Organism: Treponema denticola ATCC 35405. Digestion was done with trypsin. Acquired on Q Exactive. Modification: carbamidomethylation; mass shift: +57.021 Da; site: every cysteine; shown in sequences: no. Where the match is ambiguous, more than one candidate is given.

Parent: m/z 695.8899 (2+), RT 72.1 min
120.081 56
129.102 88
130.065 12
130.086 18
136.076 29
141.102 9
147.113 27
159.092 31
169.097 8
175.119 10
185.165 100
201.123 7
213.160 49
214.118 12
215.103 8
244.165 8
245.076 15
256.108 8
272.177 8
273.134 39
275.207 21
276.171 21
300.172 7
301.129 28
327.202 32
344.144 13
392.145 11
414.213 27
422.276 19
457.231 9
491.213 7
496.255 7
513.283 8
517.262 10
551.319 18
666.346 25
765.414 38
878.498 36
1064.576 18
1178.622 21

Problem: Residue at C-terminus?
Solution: The residue is lysine (K).

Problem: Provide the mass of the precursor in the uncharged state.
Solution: 1389.765 Da [(m/z − 1.00728) × 2].

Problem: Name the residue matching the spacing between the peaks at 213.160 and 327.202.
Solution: The spacing of 114.042 matches asparagine (N), whose residue mass is 114.043.

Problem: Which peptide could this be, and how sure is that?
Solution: IVNWLVDEFKK, 99%

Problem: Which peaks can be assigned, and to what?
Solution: 185.17 [a2+] | 129.10 [y1-H2O+] | 120.08 [imm F] | 213.16 [b2+] | 273.13 [internal NW-CO] | 765.41 [y6+] | 878.50 [y7+] | 327.20 [b3+] | 159.09 [imm W] | 301.13 [internal NW] | 147.11 [y1+] | 414.21 [internal NWL] | 666.35 [y5+] | 275.21 [y2+] | 1178.62 [y9+] | 276.17 [internal FK] | 422.28 [y3+] | 551.32 [y4+] | 130.09 [y1-NH3+] | 1064.58 [y8+] | 245.08 [internal DE] | 344.14 [internal VDE] | 214.12 [internal VN] | 392.15 [internal DEF] | 457.23 [internal LVDE] | 215.10 [internal VD] | 272.18 [internal WL-CO] | 513.28 [b4+] | 300.17 [internal WL] | 496.26 [b4-NH3+] | 491.21 [internal VDEF]

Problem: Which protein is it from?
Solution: Chaperone protein DnaK (dnaK, Q73Q16), residues 230 to 240.